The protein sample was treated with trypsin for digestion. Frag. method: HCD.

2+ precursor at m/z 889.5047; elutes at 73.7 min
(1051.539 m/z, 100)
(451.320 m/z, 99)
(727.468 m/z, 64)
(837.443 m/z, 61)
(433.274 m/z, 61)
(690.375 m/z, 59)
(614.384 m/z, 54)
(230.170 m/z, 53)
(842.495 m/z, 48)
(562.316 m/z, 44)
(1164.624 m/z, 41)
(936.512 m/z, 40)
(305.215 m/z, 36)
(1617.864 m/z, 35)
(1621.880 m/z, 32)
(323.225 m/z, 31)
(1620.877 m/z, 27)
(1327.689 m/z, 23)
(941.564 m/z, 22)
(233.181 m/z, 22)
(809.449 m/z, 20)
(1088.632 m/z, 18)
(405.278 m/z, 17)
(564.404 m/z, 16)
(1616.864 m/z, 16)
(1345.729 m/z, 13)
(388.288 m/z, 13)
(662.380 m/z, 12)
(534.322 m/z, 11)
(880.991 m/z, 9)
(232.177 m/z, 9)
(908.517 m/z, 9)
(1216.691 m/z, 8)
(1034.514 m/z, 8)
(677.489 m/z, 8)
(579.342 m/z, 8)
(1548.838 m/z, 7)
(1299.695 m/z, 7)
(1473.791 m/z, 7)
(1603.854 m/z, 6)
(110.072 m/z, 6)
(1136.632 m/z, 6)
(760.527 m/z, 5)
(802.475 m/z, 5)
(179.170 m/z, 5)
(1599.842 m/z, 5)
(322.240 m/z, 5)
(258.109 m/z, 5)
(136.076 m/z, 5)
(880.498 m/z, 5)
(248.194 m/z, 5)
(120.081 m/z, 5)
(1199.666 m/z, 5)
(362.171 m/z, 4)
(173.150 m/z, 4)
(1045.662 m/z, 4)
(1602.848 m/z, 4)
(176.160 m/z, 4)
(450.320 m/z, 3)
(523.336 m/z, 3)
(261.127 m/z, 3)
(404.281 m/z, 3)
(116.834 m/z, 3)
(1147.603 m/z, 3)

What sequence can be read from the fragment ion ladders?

Precursor (2+) at m/z 889.5047: neutral mass 1776.995 Da.

y ions, from the C-terminus, starting at water plus a proton (19.018):
y1 451.320: +432.302 = K(+304.21)
y2 614.384: +163.064 = Y
y3 727.468: +113.084 = L/I
y4 842.495: +115.027 = D
y5 941.564: +99.069 = V
y6 1088.632: +147.068 = F
y7 1216.691: +128.059 = Q
y8 1345.729: +129.038 = E
From the last y ion up to MH+: 432.27 = Q with the terminal +304.21

b series, read from the N-terminus, starting from a proton (1.007):
b1 433.274: +432.267 = Q with the terminal +304.21
b2 562.316: +129.042 = E
b3 690.375: +128.059 = Q
b4 837.443: +147.068 = F
b5 936.512: +99.069 = V
b6 1051.539: +115.027 = D
b7 1164.624: +113.085 = L/I
b8 1327.689: +163.065 = Y
Taking water and the last b ion from MH+ leaves 432.30 = K(+304.21)

[TMTpro]-QEQFVDLYK[TMTpro], calculated mass 1776.991 Da, is the peptide that was matched. The ladders do not distinguish L from I.

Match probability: 99%
Fragment ions: y1 = 451.32 | y2 = 614.38 | y3 = 727.47 | y4 = 842.50 | y5 = 941.56 | y6 = 1088.63 | y7 = 1216.69 | y8 = 1345.73 | b1 = 433.27 | b2 = 562.32 | b3 = 690.38 | b4 = 837.44 | b5 = 936.51 | b6 = 1051.54 | b7 = 1164.62 | b8 = 1327.69 | y7-17 = 1199.67 | b6-17 = 1034.51 | b7-17 = 1147.60 | a1 = 405.28 | a2 = 534.32 | a3 = 662.38 | a4 = 809.45 | a5 = 908.52 | a7 = 1136.63 | a8 = 1299.70 | precursor-18(2+) = 880.50 | precursor-17(2+) = 880.99 | int. EQ = 258.11 | int. FVD = 362.17 | imm. F = 120.08 | imm. Y = 136.08 | tag ion = 305.22